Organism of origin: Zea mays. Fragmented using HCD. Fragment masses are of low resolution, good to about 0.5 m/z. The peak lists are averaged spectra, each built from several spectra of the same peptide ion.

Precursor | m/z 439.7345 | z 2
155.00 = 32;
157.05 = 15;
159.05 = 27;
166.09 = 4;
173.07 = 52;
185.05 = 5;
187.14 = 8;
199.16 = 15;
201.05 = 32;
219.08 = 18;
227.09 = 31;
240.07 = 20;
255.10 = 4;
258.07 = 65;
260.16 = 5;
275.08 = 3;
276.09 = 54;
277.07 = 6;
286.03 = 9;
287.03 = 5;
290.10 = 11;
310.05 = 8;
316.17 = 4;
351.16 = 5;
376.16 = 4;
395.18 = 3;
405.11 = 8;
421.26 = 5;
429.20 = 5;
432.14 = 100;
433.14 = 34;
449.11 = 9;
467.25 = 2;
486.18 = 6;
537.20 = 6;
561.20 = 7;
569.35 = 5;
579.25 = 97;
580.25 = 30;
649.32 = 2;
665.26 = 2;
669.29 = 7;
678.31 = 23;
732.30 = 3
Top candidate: EAVFGVEK, probability 99%
Elemental formula: C40H63N9O13; Share of listed intensity explained: 65%; Bonds covered: 4 of 7
Peak labels:
155.00 = 32 ?;
157.05 = 15 ?;
159.05 = 27 ?;
166.09 = 4 ?;
173.07 = 52 a2;
185.05 = 5 ?;
187.14 = 8 ?;
199.16 = 15 ?;
201.05 = 32 b2;
219.08 = 18 ?;
227.09 = 31 ?;
240.07 = 20 ?;
255.10 = 4 ?;
258.07 = 65 y2-H2O;
260.16 = 5 ?;
275.08 = 3 ?;
276.09 = 54 y2;
277.07 = 6 ?;
286.03 = 9 ?;
287.03 = 5 ?;
290.10 = 11 y5++;
310.05 = 8 ?;
316.17 = 4 ?;
351.16 = 5 ?;
376.16 = 4 ?;
395.18 = 3 ?;
405.11 = 8 ?;
421.26 = 5 ?;
429.20 = 5 b4-H2O;
432.14 = 100 y4;
433.14 = 34 y4 M+1;
449.11 = 9 ?;
467.25 = 2 ?;
486.18 = 6 b5-H2O;
537.20 = 6 ?;
561.20 = 7 y5-H2O;
569.35 = 5 ?;
579.25 = 97 y5;
580.25 = 30 y5 M+1;
649.32 = 2 ?;
665.26 = 2 ?;
669.29 = 7 ?;
678.31 = 23 y6;
732.30 = 3 ?